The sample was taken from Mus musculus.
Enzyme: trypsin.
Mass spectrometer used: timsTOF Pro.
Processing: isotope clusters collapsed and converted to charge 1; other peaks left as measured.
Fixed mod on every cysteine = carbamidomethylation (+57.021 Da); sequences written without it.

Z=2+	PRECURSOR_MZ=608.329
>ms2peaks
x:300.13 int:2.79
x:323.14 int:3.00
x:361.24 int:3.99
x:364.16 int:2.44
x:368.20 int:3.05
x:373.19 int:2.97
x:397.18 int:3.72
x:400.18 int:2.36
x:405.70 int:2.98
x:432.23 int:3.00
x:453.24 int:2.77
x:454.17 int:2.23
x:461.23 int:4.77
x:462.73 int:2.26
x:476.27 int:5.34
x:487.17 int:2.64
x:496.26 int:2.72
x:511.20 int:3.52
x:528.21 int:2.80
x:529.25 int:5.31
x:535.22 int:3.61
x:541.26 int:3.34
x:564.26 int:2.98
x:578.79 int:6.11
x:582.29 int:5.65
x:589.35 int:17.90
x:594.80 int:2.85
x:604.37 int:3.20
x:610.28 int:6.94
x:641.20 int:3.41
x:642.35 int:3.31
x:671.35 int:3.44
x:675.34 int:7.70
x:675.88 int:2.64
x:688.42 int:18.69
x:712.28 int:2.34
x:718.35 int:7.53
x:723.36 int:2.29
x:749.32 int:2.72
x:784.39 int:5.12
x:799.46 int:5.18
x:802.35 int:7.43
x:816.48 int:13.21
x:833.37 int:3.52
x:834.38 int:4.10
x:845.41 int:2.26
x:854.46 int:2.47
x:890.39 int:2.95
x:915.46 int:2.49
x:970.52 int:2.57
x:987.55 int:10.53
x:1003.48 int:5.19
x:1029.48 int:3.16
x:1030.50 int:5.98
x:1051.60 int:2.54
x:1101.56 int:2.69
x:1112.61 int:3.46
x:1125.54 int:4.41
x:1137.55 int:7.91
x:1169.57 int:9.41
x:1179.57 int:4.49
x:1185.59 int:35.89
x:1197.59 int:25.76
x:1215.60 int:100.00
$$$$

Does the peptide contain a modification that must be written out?
Modifications to report: none.

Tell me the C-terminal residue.
K, that is, lysine.

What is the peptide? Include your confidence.
1. DLGNQVLDLTK (prob. 99%)

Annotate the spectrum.
361.24 (y3); 476.27 (y4); 589.35 (y5); 688.42 (y6); 816.48 (y7); 987.55 (y9); 400.18 (b4); 799.46 (y7-NH3); 970.52 (y9-NH3); 610.28 (b6-NH3); 723.36 (b7-NH3); 300.13 (internal GNQ)